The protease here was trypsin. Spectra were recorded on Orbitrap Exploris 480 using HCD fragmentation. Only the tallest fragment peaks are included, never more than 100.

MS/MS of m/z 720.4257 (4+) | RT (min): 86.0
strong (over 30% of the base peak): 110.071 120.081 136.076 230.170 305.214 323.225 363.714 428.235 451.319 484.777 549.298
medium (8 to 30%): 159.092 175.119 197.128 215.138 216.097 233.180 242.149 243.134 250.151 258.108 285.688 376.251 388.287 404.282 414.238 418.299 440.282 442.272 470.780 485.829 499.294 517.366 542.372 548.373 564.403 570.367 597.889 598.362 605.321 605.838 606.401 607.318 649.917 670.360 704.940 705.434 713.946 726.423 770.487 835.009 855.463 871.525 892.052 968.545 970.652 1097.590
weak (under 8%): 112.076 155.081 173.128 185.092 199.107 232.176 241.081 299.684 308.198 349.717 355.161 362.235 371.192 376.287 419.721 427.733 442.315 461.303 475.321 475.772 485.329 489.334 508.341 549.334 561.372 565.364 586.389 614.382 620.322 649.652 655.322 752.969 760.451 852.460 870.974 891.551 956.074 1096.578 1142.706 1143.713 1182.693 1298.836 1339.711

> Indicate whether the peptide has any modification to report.
Affirmative: a TMTpro tag on the N-terminus, a TMTpro tag on K16 and a TMTpro tag on K17.

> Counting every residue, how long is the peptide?
17 residues.

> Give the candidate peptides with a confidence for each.
* (+304.21)-HGVQELEIELQSQLSK(+304.21)K(+304.21) | 0.99

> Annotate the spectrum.
b7 2+: 549.298
b5 2+: 428.235
y1: 451.319
b6 2+: 484.777
cleaved tag: 305.214
immonium H: 110.071
b4 2+: 363.714
y6 2+: 649.917
b3: 598.362
y4 2+: 542.372
y3 2+: 485.829
y7 2+: 713.946
b8 2+: 605.838
b5: 855.463
b7: 1097.590
int(EL-CO): 215.138
y7-NH3 2+: 705.434
y9 2+: 835.009
b9 2+: 670.360
b4: 726.423
int(EL): 243.134
y8 2+: 770.487
int(QE): 258.108
y5 2+: 606.401
b1: 442.272
b2: 499.294
b2 2+: 250.151
a3: 570.367
b6: 968.545
y7-H2O 2+: 704.940
y10 2+ iso1: 892.052
int(QS): 216.097
int(LQ): 242.149
y3: 970.652
y5-NH3 2+: 597.889
y2 2+: 442.315
b9: 1339.711
b3 2+: 299.684
b5-NH3 2+: 419.721
y10 2+: 891.551
int(QEL): 371.192
b6-H2O 2+: 475.772
y6: 1298.836
y11 2+: 956.074